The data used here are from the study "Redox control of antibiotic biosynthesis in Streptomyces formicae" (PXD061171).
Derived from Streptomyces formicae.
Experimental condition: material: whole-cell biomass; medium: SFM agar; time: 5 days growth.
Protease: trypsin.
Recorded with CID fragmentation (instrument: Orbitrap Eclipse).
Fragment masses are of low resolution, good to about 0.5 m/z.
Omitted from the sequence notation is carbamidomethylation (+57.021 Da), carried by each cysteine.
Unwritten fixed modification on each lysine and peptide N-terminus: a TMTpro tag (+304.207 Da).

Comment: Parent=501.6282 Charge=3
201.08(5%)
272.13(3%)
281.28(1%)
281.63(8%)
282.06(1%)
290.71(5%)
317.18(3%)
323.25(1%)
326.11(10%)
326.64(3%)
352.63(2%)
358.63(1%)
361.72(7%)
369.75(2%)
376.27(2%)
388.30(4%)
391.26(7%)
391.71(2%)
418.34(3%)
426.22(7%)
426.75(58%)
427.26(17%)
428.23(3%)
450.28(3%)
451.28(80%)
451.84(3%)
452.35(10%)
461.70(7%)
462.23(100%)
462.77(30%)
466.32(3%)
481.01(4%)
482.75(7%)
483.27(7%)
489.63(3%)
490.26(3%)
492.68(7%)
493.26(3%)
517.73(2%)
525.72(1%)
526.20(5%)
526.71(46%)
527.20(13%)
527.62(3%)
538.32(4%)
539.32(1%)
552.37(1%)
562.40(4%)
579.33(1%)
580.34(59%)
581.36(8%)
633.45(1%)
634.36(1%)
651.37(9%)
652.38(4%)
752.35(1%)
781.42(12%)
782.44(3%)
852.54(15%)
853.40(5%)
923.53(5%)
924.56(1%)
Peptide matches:
  ISFEAAEK (99%)
PTMs: only the fixed ones; Chemical formula: C56[13C]14H113N11[15N]4O20; Share of listed intensity explained: 61%; Cleavages seen: 6 of 7; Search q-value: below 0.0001; Order not shown by the fragments: S2-F3
Annotation: y2^2+ 290.71, y3^2+ 326.11, y4^2+ 361.72, b4^2+ 391.26, b1 418.34, y5^2+ 426.22, y1 451.28, b6^2+ 462.23, b7^2+ 526.71, y2-H2O 562.40, y2 580.34, y2 iso1 581.36, y3 651.37, b4 781.42, b4 iso1 782.44, b5 852.54, b5 iso1 853.40, b6 923.53, b6 iso1 924.56